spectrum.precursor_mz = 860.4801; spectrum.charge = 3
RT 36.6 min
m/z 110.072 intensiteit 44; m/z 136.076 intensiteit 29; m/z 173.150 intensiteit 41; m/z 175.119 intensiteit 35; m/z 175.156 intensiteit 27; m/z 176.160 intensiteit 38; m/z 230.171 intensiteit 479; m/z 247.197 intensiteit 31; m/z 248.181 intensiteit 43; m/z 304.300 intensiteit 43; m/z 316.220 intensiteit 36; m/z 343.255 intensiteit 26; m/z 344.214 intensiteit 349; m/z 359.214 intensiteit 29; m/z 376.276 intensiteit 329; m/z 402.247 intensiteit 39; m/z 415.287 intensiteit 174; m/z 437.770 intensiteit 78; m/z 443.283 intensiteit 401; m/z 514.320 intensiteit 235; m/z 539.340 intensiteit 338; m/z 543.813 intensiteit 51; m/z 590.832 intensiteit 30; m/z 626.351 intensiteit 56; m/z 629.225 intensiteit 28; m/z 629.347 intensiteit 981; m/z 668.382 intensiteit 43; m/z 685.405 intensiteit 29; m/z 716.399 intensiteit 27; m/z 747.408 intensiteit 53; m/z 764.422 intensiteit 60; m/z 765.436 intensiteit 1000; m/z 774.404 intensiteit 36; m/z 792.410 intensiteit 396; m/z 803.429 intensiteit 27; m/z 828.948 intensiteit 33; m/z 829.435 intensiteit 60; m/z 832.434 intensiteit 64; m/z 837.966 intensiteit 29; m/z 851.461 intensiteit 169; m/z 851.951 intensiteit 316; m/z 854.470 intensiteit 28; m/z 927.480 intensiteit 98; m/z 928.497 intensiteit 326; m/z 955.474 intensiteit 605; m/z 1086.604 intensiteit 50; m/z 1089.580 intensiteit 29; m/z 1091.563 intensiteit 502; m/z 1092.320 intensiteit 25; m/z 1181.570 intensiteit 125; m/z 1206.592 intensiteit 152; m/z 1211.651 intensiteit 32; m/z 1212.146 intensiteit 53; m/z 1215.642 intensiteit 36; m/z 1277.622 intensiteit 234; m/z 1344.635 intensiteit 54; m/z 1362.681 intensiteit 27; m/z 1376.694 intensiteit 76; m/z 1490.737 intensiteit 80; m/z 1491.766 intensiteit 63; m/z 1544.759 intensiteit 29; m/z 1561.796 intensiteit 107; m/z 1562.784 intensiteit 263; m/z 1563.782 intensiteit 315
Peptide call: [TMT6plex]-LNEVITSHGAIEPDK[TMT6plex]DNIR [90%]
Modified residues: a TMT 6/10/11-plex tag on the N-terminus and a TMT 6/10/11-plex tag on K15; Theoretical neutral mass: 2578.4121 Da; Precursor error: +2.5 ppm; Share of listed intensity explained: 12%; Organism: Rattus norvegicus; Observed mass: 2578.418 Da
What each peak is: 110.072 (imm. H), 175.119 (y1+), 230.171 (cleaved tag), 343.255 (b1+), 402.247 (y3+), 437.770 (y5++), 543.813 (y7++), 590.832 (b9++), 626.351 (b10++), 668.382 (b4-NH3+), 685.405 (b4+), 747.408 (b12++), 832.434 (y13-NH3++), 854.470 (precursor-H2O+++), 1086.604 (y7+), 1089.580 (b16++), 1215.642 (y8+)
Another precursor seems to contribute: [TMT6plex]-NVADYYPEYK[TMT6plex], 2+, precursor 860.45. Ions: 376.276 (y1+), 443.283 (b2+), 514.320 (b3+), 539.340 (y2+), 629.347 (b4+), 765.436 (y4+), 792.410 (b5+), 928.497 (y5+), 955.474 (b6+), 1091.563 (y6+), 1181.570 (b8+), 1206.592 (y7+), 1277.622 (y8+), 1344.635 (b9+), 1376.694 (y9+)

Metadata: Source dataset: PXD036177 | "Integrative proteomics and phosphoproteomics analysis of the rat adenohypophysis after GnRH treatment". Sampled organism(s): Rattus norvegicus. Experimental condition: material: adenohypophysis; multiplexed conditions: negative control and GnRH (gonadorelin) treated. Enzyme: trypsin. Spectra were recorded on Q Exactive HF using HCD fragmentation.